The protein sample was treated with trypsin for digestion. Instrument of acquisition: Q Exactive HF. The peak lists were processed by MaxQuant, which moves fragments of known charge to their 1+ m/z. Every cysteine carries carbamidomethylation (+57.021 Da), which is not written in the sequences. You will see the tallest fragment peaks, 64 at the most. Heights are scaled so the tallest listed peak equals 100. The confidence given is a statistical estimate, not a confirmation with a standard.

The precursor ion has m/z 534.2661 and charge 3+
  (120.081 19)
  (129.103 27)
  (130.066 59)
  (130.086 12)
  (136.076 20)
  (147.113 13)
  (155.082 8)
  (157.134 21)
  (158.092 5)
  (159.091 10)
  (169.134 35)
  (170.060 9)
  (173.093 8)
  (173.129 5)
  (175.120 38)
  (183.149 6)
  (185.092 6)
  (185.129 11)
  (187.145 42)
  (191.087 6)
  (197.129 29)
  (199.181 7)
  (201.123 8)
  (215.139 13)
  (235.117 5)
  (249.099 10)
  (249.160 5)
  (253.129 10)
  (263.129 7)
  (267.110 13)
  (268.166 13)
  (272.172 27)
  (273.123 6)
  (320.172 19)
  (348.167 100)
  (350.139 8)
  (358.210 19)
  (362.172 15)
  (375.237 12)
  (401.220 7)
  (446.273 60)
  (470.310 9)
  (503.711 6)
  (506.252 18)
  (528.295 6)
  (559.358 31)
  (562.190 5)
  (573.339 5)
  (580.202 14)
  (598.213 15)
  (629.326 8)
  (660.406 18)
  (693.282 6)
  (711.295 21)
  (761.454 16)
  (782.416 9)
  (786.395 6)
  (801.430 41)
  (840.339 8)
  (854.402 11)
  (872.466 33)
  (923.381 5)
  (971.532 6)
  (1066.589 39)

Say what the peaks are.
m/z 158.092: y(1)-NH3+
m/z 175.120: y(1)+
m/z 249.099: b(2)-H2O+
m/z 267.110: b(2)+
m/z 358.210: y(3)-NH3+
m/z 375.237: y(3)+
m/z 446.273: y(4)+
m/z 559.358: y(5)+
m/z 580.202: b(5)-H2O+
m/z 598.213: b(5)+
m/z 660.406: y(6)+
m/z 693.282: b(6)-H2O+
m/z 711.295: b(6)+
m/z 761.454: y(7)+
m/z 840.339: b(7)+
m/z 923.381: b(8)-H2O+

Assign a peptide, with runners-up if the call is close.
EHTDDLETTIATVR 0.99

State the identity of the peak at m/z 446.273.
m/z 446.273 is labelled y(4)+, which refers to the last 4 residues (ATVR), charge 1+.